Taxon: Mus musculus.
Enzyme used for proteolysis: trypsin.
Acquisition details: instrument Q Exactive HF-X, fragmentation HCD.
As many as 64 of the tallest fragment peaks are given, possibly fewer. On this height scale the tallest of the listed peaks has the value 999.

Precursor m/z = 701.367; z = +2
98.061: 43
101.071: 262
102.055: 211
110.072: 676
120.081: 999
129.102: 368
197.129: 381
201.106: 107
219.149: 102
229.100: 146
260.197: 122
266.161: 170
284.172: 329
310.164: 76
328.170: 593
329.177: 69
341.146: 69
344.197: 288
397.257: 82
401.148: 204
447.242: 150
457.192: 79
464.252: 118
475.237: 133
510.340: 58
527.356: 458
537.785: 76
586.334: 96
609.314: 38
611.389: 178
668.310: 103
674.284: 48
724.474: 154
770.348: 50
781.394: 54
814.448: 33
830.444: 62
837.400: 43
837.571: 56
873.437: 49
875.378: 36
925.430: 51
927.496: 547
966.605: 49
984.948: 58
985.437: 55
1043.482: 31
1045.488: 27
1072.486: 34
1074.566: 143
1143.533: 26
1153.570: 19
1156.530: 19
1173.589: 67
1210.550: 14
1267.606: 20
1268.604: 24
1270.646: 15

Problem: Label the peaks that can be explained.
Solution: {"y2 +LK": 260.197, "y5 +PAV": 527.356, "y8 +GMD": 830.444, "y9 +P": 927.496, "y9^2+": 464.252, "y10 +F": 1074.566, "y10^2+": 537.785, "b2 +MP": 229.100, "b3 +V": 328.170, "b4 +F": 475.237, "b8": 875.378, "y1-H2O": 129.102, "a2": 201.106, "a4": 447.242, "internal PV": 197.129, "internal PVF": 344.197, "internal PGMD": 401.148, "immonium F": 120.081}

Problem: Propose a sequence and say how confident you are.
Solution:
- MPVFPGMDPAVLK: 0.99
Another precursor seems to contribute: TSDNFHPVFQHLDSTQNPENKPTEEFAQEIITLIHK (6+, m/z 701.68): y2 284.172, y3 397.257, y4 510.340, y5 611.389, y6 724.474, y8 966.605